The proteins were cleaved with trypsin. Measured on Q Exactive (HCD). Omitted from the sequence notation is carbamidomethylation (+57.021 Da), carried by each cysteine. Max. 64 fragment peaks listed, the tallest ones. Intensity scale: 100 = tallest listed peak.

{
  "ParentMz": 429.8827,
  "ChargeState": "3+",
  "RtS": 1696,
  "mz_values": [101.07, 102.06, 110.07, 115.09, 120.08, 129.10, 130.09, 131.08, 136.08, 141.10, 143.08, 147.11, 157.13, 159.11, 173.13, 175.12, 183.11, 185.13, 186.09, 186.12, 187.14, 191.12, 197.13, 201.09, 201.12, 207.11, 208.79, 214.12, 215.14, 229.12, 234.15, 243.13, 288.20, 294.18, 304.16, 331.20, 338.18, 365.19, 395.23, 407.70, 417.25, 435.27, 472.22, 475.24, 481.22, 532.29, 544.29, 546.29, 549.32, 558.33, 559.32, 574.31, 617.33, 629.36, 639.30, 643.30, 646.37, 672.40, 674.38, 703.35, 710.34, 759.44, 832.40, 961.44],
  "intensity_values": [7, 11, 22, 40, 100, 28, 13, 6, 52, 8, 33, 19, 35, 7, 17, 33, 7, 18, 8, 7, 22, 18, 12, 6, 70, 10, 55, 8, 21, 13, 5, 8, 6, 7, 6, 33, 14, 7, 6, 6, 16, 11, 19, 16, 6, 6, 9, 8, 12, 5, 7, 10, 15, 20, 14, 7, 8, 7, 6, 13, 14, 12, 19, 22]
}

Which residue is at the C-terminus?
R (arginine).

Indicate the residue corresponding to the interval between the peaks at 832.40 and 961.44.
The gap comes to 129.04. The residue that fits is glutamate (E), residue mass 129.04.

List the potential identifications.
AAALEEEVHYR
Chance of being right: 99%

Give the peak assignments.
102.06: E immonium, 110.07: H immonium, 115.09: a2, 136.08: Y immonium, 143.08: b2, 175.12: y1, 186.12: a3, 214.12: b3, 338.18: y2, 407.70: y6-H2O 2+, 472.22: y7-H2O 2+, 475.24: y3, 481.22: y7 2+, 574.31: y4, 703.35: y5, 832.40: y6, 961.44: y7
Probably co-isolated: NLHSTSPNFIR (3+), giving 288.20: y2, 365.19: b3, 435.27: y3, 549.32: y4, 646.37: y5